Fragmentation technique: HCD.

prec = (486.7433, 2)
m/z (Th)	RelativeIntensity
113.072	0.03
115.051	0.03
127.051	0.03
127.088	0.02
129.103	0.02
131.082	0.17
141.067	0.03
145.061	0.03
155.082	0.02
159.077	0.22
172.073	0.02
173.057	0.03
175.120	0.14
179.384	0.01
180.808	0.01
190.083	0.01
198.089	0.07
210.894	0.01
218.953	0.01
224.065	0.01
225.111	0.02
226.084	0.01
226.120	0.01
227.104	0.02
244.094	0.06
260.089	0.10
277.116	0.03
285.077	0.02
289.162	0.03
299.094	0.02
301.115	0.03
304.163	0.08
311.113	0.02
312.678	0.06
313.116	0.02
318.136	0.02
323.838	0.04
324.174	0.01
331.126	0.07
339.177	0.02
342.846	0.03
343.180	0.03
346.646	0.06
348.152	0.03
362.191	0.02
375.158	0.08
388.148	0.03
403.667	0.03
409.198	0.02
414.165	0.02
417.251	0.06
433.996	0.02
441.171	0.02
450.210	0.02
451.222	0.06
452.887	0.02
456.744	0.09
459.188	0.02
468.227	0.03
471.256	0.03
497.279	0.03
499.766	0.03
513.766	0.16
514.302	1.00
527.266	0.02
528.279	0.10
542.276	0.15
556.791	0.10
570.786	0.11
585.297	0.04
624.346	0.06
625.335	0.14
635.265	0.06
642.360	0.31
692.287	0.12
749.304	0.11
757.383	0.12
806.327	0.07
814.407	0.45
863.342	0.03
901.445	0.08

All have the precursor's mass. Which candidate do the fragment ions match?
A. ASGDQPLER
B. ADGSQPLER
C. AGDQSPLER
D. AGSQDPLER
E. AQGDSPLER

Result: A, ASGDQPLER. Totals of matched b and y ions: 12 for A, 10 for B, 8 for C, 8 for D and 7 for E.

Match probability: 99%
Ion assignments:
int. SG-H2O 127.05
a2 131.08
b2-H2O 141.07
int. SG 145.06
b2 159.08
int. GD 173.06
y1 175.12
b3-H2O 198.09
int. QP 226.12
int. DQ 244.09
int. SGD 260.09
int. GDQ 301.12
y2 304.16
y5-H2O(2+) 312.68
b4-H2O 313.12
b4 331.13
int. SGDQ 388.15
y3 417.25
b5-H2O 441.17
y8(2+) 451.22
b5 459.19
y4-NH3 497.28
y4 514.30
y5-H2O 624.35
y5-NH3 625.34
y5 642.36
y6 757.38
y7 814.41
y8 901.45